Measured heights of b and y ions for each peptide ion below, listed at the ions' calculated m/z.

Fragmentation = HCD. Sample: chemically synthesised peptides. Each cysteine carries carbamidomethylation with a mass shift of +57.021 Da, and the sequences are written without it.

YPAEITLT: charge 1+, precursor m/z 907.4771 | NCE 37
[
120.066:14 <y1>
233.150:36 <y2>
261.123:682 <b2>
332.160:636 <b3>
461.203:1000 <b4>
574.287:72 <b5>
675.335:34 <b6>
788.419:12 <b7>
]

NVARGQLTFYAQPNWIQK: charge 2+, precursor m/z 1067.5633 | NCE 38
[
147.113:99 <y1>
214.119:101 <b2>
275.171:265 <y2>
285.156:32 <b3>
388.255:195 <y3>
441.257:159 <b4>
494.272:36 <b9++>
498.278:73 <b5>
574.335:169 <y4>
575.804:78 <b10++>
611.322:100 <b11++>
626.337:119 <b6>
723.878:24 <b13++>
739.421:151 <b7>
785.430:345 <y6>
840.469:228 <b8>
984.526:26 <y8>
987.537:477 <b9>
1150.600:276 <b10>
1221.637:458 <b11>
1349.696:1000 <b12>
1560.792:208 <b14>
]

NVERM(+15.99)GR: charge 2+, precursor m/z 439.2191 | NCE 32
[
175.119:788 <y1>
214.119:1000 <b2>
232.140:505 <y2>
268.142:661 <y4++>
379.176:207 <y3>
499.262:113 <b4>
703.319:126 <b6>
]

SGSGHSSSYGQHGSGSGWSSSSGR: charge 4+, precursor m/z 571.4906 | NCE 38
[
136.073:88 <imm Y>
145.061:75 <b2>
175.119:151 <y1>
203.606:17 <y4++>
232.093:22 <b3>
232.140:116 <y2>
247.122:26 <y5++>
289.114:31 <b4>
319.172:381 <y3>
406.204:785 <y4>
426.173:248 <b5>
493.237:985 <y5>
513.205:114 <b6>
580.269:1000 <y6>
586.739:100 <b12++>
600.237:29 <b7>
615.250:230 <b13++>
658.766:103 <b14++>
687.269:150 <b8>
687.277:150 <b15++>
717.311:71 <y15++>
730.793:106 <b16++>
759.304:228 <b17++>
850.333:27 <b9>
907.354:70 <b10>
1035.413:173 <b11>
1172.472:32 <b12>
]

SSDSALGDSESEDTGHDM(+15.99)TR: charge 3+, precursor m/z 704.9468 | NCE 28
[
175.071:110 <b2>
175.119:18 <y1>
276.167:18 <y2>
290.098:90 <b3>
377.130:78 <b4>
417.182:19 <y7++>
448.167:137 <b5>
538.229:59 <y4>
561.251:55 <b6>
582.733:36 <y10++>
647.254:33 <y11++>
675.288:30 <y5>
690.770:177 <y12++>
732.309:50 <y6>
748.284:139 <y13++>
776.794:1000 <y14++>
833.336:723 <y15++>
868.855:192 <y16++>
912.371:164 <y17++>
948.384:76 <y8>
969.885:119 <y18++>
1077.427:33 <y9>
1164.459:39 <y10>
1165.449:23 <b12>
]

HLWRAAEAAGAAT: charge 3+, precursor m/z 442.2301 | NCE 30
[
120.066:448 <y1>
191.103:70 <y2>
251.150:207 <b2>
332.688:8 <b5++>
368.206:34 <b6++>
432.727:203 <b7++>
437.230:8 <b3>
461.235:7 <y6>
468.246:340 <b8++>
503.764:299 <b9++>
532.275:1000 <b10++>
567.794:204 <b11++>
593.331:6 <b4>
594.312:6 <y12++>
603.312:16 <b12++>
735.405:12 <b6>
864.448:40 <b7>
935.485:40 <b8>
1006.522:10 <b9>
1063.543:121 <b10>
1134.580:30 <b11>
]

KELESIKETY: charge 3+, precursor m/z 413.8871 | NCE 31
[
182.081:1000 <y1>
258.145:165 <b2>
283.129:53 <y2>
327.179:21 <y5++>
371.229:289 <b3>
479.266:50 <b8++>
500.271:121 <b4>
529.790:86 <b9++>
540.266:269 <y4>
587.304:147 <b5>
653.350:44 <y5>
700.388:171 <b6>
828.483:20 <b7>
]

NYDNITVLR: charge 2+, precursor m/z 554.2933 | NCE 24
[
175.119:70 <y1>
278.114:292 <b2>
288.203:119 <y2>
387.271:83 <y3>
393.140:117 <b3>
488.319:514 <y4>
497.272:72 <y8++>
507.183:74 <b4>
601.403:143 <y5>
620.267:96 <b5>
715.446:301 <y6>
830.473:1000 <y7>
993.536:33 <y8>
]

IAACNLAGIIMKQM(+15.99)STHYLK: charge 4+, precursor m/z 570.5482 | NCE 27
[
147.113:95 <y1>
185.128:252 <b2>
256.166:22 <b3>
260.197:34 <y2>
423.260:33 <y3>
465.909:75 <y11+++>
503.604:52 <y12+++>
512.250:28 <y8++>
522.611:86 <y13+++>
530.239:393 <b5>
546.290:82 <y14+++>
576.298:123 <y9++>
621.999:18 <y16+++>
641.818:263 <y10++>
643.323:226 <b6>
661.367:47 <y5>
675.342:153 <y17+++>
698.360:589 <y11++>
699.021:185 <y18+++>
714.360:30 <b7>
722.700:107 <y19+++>
748.399:37 <y6>
754.902:128 <y12++>
771.382:106 <b8>
783.413:1000 <y13++>
818.931:586 <y14++>
875.473:81 <y15++>
884.466:34 <b9>
895.434:36 <y7>
932.495:180 <y16++>
1012.510:65 <y17++>
1023.493:54 <y8>
1151.588:27 <y9>
]

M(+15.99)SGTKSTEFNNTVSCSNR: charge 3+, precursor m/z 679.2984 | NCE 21
[
235.075:58 <b2>
376.194:76 <y3>
526.233:78 <y9++>
536.225:141 <y4>
550.240:110 <b10++>
607.261:247 <b11++>
623.257:1000 <y5>
657.785:464 <b12++>
707.319:127 <b13++>
722.325:545 <y6>
823.373:150 <y7>
838.361:86 <b8>
937.416:112 <y8>
985.430:141 <b9>
]

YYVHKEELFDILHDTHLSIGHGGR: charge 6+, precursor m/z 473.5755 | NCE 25
[
175.119:27 <y1>
213.614:113 <y4++>
232.140:24 <y2>
242.125:146 <y5++>
266.152:80 <y8+++>
289.162:339 <y3>
298.667:97 <y6++>
311.839:89 <y9+++>
327.134:268 <b2>
342.183:367 <y7++>
345.521:537 <y10+++>
383.863:105 <y11+++>
398.725:248 <y8++>
410.703:29 <b6++>
426.221:76 <y4>
429.550:1000 <y12+++>
467.244:607 <y13+++>
467.254:607 <y9++>
475.224:43 <b7++>
483.242:693 <y5>
504.939:203 <y14+++>
517.778:137 <y10++>
531.766:65 <b8++>
543.281:471 <y15+++>
563.287:53 <b13+++>
575.292:188 <y11++>
592.304:285 <y16+++>
596.326:97 <y6>
601.630:101 <b14+++>
605.301:52 <b9++>
629.999:55 <y17+++>
635.312:27 <b15+++>
643.821:173 <y12++>
662.814:336 <b10++>
680.999:24 <b16+++>
683.358:106 <y7>
700.363:66 <y13++>
719.356:93 <b11++>
796.442:29 <y8>
820.399:30 <b6>
952.465:25 <b15++>
1324.621:14 <b10>
]

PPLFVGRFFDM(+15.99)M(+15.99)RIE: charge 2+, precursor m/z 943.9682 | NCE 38
[
148.060:68 <y1>
195.113:138 <b2>
261.145:106 <y2>
308.197:415 <b3>
384.232:53 <b7++>
417.246:400 <y3>
455.265:582 <b4>
554.334:243 <b5>
564.281:40 <y4>
588.814:135 <b10++>
611.355:32 <b6>
662.331:39 <b11++>
711.316:36 <y5>
767.456:140 <b7>
870.442:43 <b14++>
1061.593:52 <b9>
1176.620:1000 <b10>
]